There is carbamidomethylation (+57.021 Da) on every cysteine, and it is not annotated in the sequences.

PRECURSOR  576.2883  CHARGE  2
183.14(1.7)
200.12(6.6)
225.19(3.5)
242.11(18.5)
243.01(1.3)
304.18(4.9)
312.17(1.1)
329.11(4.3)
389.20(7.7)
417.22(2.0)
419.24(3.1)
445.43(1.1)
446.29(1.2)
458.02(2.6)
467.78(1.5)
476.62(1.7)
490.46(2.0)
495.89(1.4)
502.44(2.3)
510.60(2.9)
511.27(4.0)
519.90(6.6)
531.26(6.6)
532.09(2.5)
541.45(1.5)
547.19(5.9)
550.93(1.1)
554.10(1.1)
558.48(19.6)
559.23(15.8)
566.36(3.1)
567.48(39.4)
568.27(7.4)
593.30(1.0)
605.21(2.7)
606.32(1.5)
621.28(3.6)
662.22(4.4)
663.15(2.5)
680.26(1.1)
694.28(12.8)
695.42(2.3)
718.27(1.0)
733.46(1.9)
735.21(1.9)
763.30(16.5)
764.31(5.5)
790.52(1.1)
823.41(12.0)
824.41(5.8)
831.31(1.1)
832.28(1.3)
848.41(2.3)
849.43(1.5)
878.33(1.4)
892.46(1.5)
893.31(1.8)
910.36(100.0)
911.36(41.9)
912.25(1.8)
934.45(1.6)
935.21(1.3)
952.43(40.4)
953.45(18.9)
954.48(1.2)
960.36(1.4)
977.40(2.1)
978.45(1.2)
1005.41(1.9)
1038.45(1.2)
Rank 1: IQFTDQGSGAK
How sure: 0.99
Lower-ranked matches: none in contention
Formula: C49H78N14O18; Theoretical neutral mass: 1150.5619 Da; Intensity explained: 55%; Cleavages seen: 6 of 10; Observed mass: 1150.562 Da
What each peak is: 200.12 y2-H2O | 225.19 b2-NH3 | 242.11 b2 | 389.20 b3 | 419.24 y5 | 519.90 y10++ | 547.19 y6 | 567.48 parent-H2O++ | 605.21 b5 | 662.22 y7 | 663.15 y7 isotope | 763.30 y8 | 764.31 y8 isotope | 910.36 y9 | 911.36 y9 isotope | 977.40 a10

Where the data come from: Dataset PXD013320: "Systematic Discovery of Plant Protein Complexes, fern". Taxon: Ceratopteris richardii. The sample: run type: fraction series; material: frond extract; extract: native extract, size exclusion chromatography. Peptides were produced with trypsin as the protease. These spectra were measured on Orbitrap Fusion. Fragment tolerance: 0.5 m/z.